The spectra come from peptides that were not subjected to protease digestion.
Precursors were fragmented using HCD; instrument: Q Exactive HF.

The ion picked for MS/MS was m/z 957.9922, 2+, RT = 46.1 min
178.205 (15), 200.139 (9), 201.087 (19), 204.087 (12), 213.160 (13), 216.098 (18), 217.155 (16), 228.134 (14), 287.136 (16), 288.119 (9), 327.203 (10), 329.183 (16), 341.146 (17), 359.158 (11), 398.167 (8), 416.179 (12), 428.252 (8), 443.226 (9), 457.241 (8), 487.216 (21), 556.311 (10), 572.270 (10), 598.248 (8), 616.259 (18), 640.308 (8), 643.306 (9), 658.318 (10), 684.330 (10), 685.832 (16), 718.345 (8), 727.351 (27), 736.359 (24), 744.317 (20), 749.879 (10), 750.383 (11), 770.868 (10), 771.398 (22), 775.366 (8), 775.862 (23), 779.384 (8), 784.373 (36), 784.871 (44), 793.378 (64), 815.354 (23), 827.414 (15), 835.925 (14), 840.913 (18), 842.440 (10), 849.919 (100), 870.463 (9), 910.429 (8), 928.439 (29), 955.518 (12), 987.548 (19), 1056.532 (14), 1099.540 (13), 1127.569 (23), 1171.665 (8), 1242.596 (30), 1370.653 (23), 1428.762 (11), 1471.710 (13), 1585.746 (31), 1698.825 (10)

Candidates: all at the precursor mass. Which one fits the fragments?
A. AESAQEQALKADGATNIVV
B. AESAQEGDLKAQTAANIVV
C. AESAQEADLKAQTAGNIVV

A, sequence AESAQEQALKADGATNIVV. Matches (b and y ions) = 23 for A, 13 for B and 14 for C.

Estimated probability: 0.99
Assigned peaks: 200.139 [int KA] | 201.087 [b2] | 213.160 [int IV] | 216.098 [int TN] | 217.155 [y2] | 228.134 [int NI] | 287.136 [int SAQ] | 288.119 [b3] | 327.203 [int NIV] | 329.183 [int TNI] | 341.146 [b4-H2O] | 359.158 [b4] | 416.179 [int ESAQ] | 428.252 [int LKAD] | 487.216 [b5] | 598.248 [b6-H2O] | 616.259 [b6] | 685.832 [b14(2+)] | 727.351 [b15-H2O(2+)] | 736.359 [b15(2+)] | 744.317 [b7] | 784.373 [b16-H2O(2+)] | 784.871 [b16-NH3(2+)] | 793.378 [b16(2+)] | 815.354 [b8] | 840.913 [b17-H2O(2+)] | 849.919 [b17(2+)] | 910.429 [b9-H2O] | 928.439 [b9] | 987.548 [y10] | 1056.532 [b10] | 1127.569 [b11] | 1171.665 [y12] | 1242.596 [b12] | 1370.653 [b14] | 1428.762 [y14] | 1471.710 [b15] | 1585.746 [b16] | 1698.825 [b17]